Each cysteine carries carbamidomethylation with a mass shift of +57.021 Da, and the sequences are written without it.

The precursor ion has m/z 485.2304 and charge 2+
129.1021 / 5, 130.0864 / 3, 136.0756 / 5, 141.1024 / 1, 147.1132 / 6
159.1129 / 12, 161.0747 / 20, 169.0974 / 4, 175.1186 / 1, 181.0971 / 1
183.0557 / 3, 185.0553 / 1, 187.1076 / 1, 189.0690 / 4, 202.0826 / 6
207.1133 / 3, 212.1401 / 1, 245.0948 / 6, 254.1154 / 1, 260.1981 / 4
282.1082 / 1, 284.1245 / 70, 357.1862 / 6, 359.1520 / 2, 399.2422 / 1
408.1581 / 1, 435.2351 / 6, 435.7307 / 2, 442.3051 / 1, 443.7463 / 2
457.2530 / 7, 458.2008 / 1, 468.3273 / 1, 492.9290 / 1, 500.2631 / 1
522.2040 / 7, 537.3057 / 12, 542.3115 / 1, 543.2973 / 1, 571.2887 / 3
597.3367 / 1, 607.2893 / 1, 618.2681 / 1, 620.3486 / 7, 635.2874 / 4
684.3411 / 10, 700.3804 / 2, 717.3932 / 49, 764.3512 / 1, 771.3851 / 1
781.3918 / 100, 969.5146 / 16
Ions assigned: 781.3918 [y6] | 717.3932 [y6-CH4SO] | 161.0747 [a2] | 537.3057 [y4] | 684.3411 [y5] | 522.2040 [internal PM[+15.9949]YN] | 147.1132 [y1] | 245.0948 [internal PM[+15.9949]] | 136.0756 [immonium Y] | 129.1021 [y1-H2O] | 635.2874 [internal PM[+15.9949]YNL] | 189.0690 [b2] | 260.1981 [y2] | 130.0864 [y1-NH3] | 408.1581 [internal PM[+15.9949]Y]
ID: GMPM[+15.9949]YNLK
Reliability: very strong
Chemical formula: C42H68N10O12S2; Mass error: +0.3 ppm; Backbone bonds with an ion: 5 of 7; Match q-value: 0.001; Precursor neutral mass: 968.446 Da; Order not fixed by the main ion series: G1-M2, Y5-N6

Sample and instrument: The study covers Spodoptera frugiperda and Trichoplusia ni. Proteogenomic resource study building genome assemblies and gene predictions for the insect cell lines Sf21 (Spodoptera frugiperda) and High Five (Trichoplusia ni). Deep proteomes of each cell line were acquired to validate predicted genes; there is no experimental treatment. Recorded for this sample: strain: High Five; material: cells; extract: tryptic peptides, high pH reversed-phase prefractionated; method: MaxQuant Andromeda peak list, HCD FTMS. Proteins were subjected to digestion with trypsin. Charge deconvolution was applied to those fragments whose charge was readable.